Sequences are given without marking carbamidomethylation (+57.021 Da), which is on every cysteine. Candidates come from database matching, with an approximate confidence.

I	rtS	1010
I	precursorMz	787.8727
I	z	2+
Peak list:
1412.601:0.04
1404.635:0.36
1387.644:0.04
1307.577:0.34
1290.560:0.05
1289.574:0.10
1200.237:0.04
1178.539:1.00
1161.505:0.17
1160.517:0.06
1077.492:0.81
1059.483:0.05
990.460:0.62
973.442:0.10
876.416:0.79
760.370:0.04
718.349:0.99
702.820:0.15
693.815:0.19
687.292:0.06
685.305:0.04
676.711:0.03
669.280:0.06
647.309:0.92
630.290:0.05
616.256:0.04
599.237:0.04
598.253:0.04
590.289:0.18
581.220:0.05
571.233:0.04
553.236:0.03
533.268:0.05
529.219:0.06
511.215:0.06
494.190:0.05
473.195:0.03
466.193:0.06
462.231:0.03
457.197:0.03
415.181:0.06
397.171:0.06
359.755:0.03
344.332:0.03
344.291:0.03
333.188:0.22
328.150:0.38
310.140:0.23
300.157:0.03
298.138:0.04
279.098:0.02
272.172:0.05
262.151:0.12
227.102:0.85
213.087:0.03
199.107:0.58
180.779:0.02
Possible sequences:
1. VAPETSNSAAGGAEASR	99%
Mods: none
Chemical formula: C62H103N21O27
Precursor mass error: -1.5 ppm
Cleavages seen: 13 of 16
From protein: Uncharacterized protein (LMXM_08_29_1980, E9ALM6)
Organism: Leishmania mexicana
Measured neutral mass: 1573.731 Da
Fragment ions: int(PE-CO) at 199.107, int(PE) at 227.102, y2+ at 262.151, int(APE) at 298.138, int(PET-H2O) at 310.140, int(PET) at 328.150, y3+ at 333.188, int(PETS) at 415.181, y4+ at 462.231, y5+ at 533.268, y6+ at 590.289, int(PETSNS) at 616.256, y7-NH3+ at 630.290, y7+ at 647.309, y15-H2O++ at 693.815, y15++ at 702.820, y8+ at 718.349, y10+ at 876.416, y11-NH3+ at 973.442, y11+ at 990.460, y12-H2O+ at 1059.483, y12+ at 1077.492, y13-NH3+ at 1161.505, y13+ at 1178.539, y14-H2O+ at 1289.574, y14-NH3+ at 1290.560, y14+ at 1307.577, y15+ at 1404.635

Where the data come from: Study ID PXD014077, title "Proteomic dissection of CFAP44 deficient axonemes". Species sampled: Leishmania mexicana MHOM/GT/2001/U1103. Promastigotes extracted with 1% octylglucoside, then 1M NaCl; flagellar skeletons purified by sucrose gradient centrifugation; FASP tryptic digestion; LC-MS/MS on Q Exactive; label-free quantitation (SINQ). Sample details: strain: MHOM/GT/2001/U1103 Cas9 T7; material: flagellar skeletons (axonemes) of promastigotes; genotype: parental (Cas9 T7); extract: detergent- and salt-insoluble flagellar skeleton fraction. Protease used: trypsin. Fragment spectra were generated by HCD and measured on Q Exactive.